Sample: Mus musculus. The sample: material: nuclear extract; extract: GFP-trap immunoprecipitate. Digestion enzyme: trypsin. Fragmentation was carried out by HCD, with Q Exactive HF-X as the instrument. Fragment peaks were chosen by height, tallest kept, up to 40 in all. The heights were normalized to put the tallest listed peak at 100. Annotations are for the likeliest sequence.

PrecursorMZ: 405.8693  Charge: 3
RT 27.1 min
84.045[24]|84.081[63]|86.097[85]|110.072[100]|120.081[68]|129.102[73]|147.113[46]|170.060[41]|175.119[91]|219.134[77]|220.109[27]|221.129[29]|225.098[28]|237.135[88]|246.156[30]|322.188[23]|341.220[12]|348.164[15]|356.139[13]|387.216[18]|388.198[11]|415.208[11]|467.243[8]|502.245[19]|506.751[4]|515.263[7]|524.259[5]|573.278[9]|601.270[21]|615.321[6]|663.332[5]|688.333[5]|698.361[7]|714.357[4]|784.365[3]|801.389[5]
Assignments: 147.113 is y1 | 415.208 is y3 | 502.245 is y4 | 615.321 is y5 | 515.263 is y8++ | 601.270 is b4 | 714.357 is b5 | 801.389 is b6 | 129.102 is y1-H2O | 506.751 is y8-NH3++ | 784.365 is b6-NH3 | 573.278 is a4 | 356.139 is int SHM | 84.045 is Imm-E-H2O | 84.081 is Imm-K-NH3 | 86.097 is Imm-L/I | 110.072 is Imm-H
Ranking: {"WREELSHMK": "99%"}
Mods: none
Precursor mass error: -0.5 ppm
Bond coverage: 5 of 8
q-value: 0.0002
Protein: Krueppel-like factor 4 (Klf4, Q60793)
Observed mass: 1214.586 Da